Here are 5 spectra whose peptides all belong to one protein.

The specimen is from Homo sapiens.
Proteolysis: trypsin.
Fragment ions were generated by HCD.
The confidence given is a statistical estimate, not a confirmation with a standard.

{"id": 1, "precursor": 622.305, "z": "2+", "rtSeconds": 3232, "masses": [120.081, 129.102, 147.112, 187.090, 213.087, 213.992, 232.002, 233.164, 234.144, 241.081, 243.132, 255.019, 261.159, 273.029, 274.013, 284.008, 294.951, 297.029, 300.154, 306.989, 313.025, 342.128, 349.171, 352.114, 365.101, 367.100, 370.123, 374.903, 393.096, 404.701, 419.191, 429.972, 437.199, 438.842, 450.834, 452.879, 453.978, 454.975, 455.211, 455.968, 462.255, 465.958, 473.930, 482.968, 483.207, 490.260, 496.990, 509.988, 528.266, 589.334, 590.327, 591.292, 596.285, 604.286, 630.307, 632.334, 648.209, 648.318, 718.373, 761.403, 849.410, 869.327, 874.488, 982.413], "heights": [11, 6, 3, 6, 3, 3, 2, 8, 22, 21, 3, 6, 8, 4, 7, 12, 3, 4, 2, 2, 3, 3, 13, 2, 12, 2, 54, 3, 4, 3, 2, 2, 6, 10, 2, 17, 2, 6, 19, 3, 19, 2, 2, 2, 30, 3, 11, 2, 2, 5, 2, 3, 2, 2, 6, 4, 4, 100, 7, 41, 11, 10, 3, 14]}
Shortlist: {"(-17.03)-QEELLGELDSK": "99%"}
Peak annotations: 129.102 -> y1-18, 147.112 -> y1, 213.087 -> a2, 234.144 -> y2, 241.081 -> b2, 243.132 -> internal EL, 300.154 -> internal LGE, 342.128 -> a3, 349.171 -> y3, 352.114 -> b3-18, 370.123 -> b3, 455.211 -> a4, 462.255 -> y4, 483.207 -> b4, 591.292 -> y5, 596.285 -> b5, 630.307 -> y6-18, 648.318 -> y6, 761.403 -> y7, 874.488 -> y8

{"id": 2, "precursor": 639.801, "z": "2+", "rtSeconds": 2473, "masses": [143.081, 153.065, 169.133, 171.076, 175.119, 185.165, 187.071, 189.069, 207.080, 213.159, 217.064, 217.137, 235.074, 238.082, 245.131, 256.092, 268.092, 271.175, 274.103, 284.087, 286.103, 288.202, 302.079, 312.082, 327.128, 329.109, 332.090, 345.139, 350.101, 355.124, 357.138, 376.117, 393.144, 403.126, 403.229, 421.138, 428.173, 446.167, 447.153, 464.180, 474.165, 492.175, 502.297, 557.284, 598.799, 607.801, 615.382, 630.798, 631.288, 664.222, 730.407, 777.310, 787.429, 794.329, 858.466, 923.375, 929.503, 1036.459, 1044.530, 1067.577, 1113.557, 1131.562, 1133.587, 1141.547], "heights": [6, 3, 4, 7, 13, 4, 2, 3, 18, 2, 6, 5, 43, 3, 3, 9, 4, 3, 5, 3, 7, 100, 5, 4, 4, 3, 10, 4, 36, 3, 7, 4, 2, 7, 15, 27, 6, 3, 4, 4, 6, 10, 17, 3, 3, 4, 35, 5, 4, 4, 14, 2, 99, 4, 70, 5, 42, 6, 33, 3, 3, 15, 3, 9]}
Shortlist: {"M(+15.99)SDAAGDIVDIR": "99%"}
Peak annotations: 143.081 -> internal AA, 171.076 -> b2-64, 175.119 -> y1, 185.165 -> internal IV-28, 187.071 -> internal DA, 207.080 -> a2, 213.159 -> internal IV, 217.064 -> b2-18, 235.074 -> b2, 256.092 -> internal SDA-18, 271.175 -> y2-17, 274.103 -> internal SDA, 286.103 -> b3-64, 288.202 -> y2, 332.090 -> b3-18, 345.139 -> internal SDAA, 350.101 -> b3, 357.138 -> b4-64, 393.144 -> a4, 403.126 -> b4-18, 403.229 -> y3, 421.138 -> b4, 428.173 -> b5-64, 464.180 -> a5, 474.165 -> b5-18, 492.175 -> b5, 502.297 -> y4, 557.284 -> y11-18^2, 607.801 -> p-64^2, 615.382 -> y5, 630.798 -> p-18^2, 631.288 -> p-17^2, 664.222 -> b7, 730.407 -> y6, 777.310 -> b8, 787.429 -> y7, 858.466 -> y8, 929.503 -> y9, 1044.530 -> y10, 1113.557 -> y11-18, 1131.562 -> y11

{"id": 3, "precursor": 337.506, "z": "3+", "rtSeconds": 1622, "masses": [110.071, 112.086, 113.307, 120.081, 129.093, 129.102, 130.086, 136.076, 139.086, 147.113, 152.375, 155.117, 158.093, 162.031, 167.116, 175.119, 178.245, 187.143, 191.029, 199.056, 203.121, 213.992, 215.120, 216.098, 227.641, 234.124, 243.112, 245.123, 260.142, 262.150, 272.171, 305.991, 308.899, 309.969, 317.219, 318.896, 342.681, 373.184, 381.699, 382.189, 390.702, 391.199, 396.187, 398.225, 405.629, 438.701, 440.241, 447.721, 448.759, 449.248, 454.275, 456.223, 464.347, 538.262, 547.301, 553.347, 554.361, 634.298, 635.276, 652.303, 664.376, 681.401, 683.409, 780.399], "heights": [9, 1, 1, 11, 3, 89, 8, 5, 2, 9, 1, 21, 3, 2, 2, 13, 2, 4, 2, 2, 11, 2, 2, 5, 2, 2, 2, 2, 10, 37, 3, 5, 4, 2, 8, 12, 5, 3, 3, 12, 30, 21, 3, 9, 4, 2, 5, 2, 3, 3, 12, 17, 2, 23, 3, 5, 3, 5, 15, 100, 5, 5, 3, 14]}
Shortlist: {"VMKNFESR": "99%"}
Peak annotations: 112.086 -> Imm-R-17, 120.081 -> Imm-F, 158.093 -> y1-17, 175.119 -> y1, 203.121 -> a2, 245.123 -> y2-17, 260.142 -> internal MK, 262.150 -> y2, 373.184 -> y3-18, 381.699 -> y6-18^2, 382.189 -> y6-17^2, 390.702 -> y6^2, 456.223 -> y7^2, 538.262 -> y4, 634.298 -> y5-18, 635.276 -> y5-17, 652.303 -> y5, 780.399 -> y6

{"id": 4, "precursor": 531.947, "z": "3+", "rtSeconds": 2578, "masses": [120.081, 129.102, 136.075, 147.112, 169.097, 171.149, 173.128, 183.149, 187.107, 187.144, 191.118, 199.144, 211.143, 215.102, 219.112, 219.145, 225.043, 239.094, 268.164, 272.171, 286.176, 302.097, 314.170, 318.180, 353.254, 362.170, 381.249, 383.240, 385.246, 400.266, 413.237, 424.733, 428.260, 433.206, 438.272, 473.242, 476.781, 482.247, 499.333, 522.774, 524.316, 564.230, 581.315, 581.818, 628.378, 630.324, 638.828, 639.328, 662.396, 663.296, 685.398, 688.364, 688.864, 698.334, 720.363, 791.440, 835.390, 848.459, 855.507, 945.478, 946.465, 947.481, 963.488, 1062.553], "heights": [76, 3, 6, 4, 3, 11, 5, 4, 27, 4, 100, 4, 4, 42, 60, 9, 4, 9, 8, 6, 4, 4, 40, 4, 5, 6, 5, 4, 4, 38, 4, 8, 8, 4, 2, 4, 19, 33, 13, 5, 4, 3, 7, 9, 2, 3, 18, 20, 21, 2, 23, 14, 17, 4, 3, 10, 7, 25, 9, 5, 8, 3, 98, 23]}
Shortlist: {"AFVDVVN(+0.98)GEYVPRK": "99%"}
Peak annotations: 120.081 -> Imm-F, 129.102 -> y1-18, 136.075 -> Imm-Y, 147.112 -> y1, 171.149 -> internal VV-28, 187.107 -> internal VD-28, 191.118 -> a2, 199.144 -> internal VV, 215.102 -> internal VD, 219.112 -> b2, 302.097 -> internal N(+0.98)GE, 314.170 -> internal VDV, 318.180 -> b3, 362.170 -> internal FVD, 383.240 -> y3-17, 400.266 -> y3, 413.237 -> internal VDVV, 424.733 -> y7^2, 433.206 -> b4, 473.242 -> y8-18^2, 482.247 -> y8^2, 499.333 -> y4, 522.774 -> y9-18^2, 581.315 -> y10^2, 581.818 -> y10^2 isotope, 638.828 -> y11^2, 639.328 -> y11^2 isotope, 662.396 -> y5, 688.364 -> y12^2, 688.864 -> y12^2 isotope, 791.440 -> y6, 848.459 -> y7, 945.478 -> y8-18, 946.465 -> y8-17, 963.488 -> y8, 1062.553 -> y9

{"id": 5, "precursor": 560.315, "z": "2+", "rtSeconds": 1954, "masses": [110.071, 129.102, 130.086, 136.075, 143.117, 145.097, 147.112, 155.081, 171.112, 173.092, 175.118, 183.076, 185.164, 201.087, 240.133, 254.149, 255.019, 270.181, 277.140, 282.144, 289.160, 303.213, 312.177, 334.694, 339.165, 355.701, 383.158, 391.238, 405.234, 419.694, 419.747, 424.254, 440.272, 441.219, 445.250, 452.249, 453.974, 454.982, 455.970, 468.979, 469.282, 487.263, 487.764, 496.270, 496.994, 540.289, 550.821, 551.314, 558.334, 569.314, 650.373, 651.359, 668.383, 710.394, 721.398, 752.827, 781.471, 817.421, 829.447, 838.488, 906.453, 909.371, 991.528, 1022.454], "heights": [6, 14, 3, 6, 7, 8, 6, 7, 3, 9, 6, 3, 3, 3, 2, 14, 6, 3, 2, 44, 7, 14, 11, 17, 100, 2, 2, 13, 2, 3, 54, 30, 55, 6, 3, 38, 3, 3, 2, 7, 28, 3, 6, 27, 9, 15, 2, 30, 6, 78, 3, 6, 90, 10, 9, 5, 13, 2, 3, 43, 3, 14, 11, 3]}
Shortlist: {"(-17.03)-QAVGLVEHRK": "99%"}
Peak annotations: 110.071 -> Imm-H, 129.102 -> y1-18, 130.086 -> y1-17, 143.117 -> internal AV-28, 147.112 -> y1, 155.081 -> a2, 171.112 -> internal AV, 183.076 -> b2, 254.149 -> a3, 270.181 -> internal VGL, 282.144 -> b3, 303.213 -> y2, 334.694 -> y5^2, 339.165 -> b4, 391.238 -> y6^2, 419.747 -> y7^2, 424.254 -> a5, 440.272 -> y3, 452.249 -> b5, 469.282 -> y8^2, 487.263 -> b9^2, 551.314 -> b6, 569.314 -> y4, 650.373 -> y5-18, 651.359 -> y5-17, 668.383 -> y5, 781.471 -> y6, 817.421 -> b8, 838.488 -> y7

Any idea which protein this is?
Unconventional prefoldin RPB5 interactor 1 (URI1, O94763).

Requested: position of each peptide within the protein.
QAVGLVEHRK (112-121), VMKNFESR (134-141), MSDAAGDIVDIR (151-162), QEELLGELDSK (220-230), AFVDVVNGEYVPRK (394-407).

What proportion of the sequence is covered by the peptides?
They account for 55 of the protein's 535 residues (10%).